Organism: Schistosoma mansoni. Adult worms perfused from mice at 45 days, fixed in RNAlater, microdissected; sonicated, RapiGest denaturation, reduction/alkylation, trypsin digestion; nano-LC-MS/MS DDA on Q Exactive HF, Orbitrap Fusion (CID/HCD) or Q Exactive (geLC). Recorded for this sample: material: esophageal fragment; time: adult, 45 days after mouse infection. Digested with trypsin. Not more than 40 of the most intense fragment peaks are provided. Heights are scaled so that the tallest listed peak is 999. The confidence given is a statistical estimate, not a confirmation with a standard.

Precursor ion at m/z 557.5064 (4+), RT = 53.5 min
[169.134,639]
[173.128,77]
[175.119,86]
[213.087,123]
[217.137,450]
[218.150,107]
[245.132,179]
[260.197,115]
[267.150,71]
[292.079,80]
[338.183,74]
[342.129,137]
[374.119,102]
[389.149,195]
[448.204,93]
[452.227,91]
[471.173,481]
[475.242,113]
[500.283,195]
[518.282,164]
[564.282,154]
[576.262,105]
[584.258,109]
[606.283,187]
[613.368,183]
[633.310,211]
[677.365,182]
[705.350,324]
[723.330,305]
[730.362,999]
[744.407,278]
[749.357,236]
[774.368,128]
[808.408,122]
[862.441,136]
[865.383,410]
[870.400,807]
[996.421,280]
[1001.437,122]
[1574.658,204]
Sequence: SIHHMVC(cam)MC(cam)LDIPDEEIK (0.99)
Calculated monoisotopic mass: 2225.9942 Da
Error: +1.0 ppm
Matched intensity: 44%
Residues whose order the peaks leave open: S1-H3, C9-I12, I17-K18
Fragment assignments: 260.197 y2 | 518.282 y4 | 633.310 y5 | 730.362 y6 | 338.183 b3 | 475.242 b4 | 606.283 b5 | 705.350 b6 | 865.383 b7 | 996.421 b8 | 173.128 a2 | 342.129 int(PDE) | 374.119 int(DEE) | 389.149 int(C(cam)LD) | 471.173 int(PDEE) | 584.258 int(PDEEI)
Probable second peptide in the scan: IHSNPEAIMLELM(ox)R/3 at m/z 557.29, with 175.119 y1 | 452.227 b4 | 564.282 y4 | 677.365 y5 | 749.357 b7 | 808.408 y6 | 862.441 b8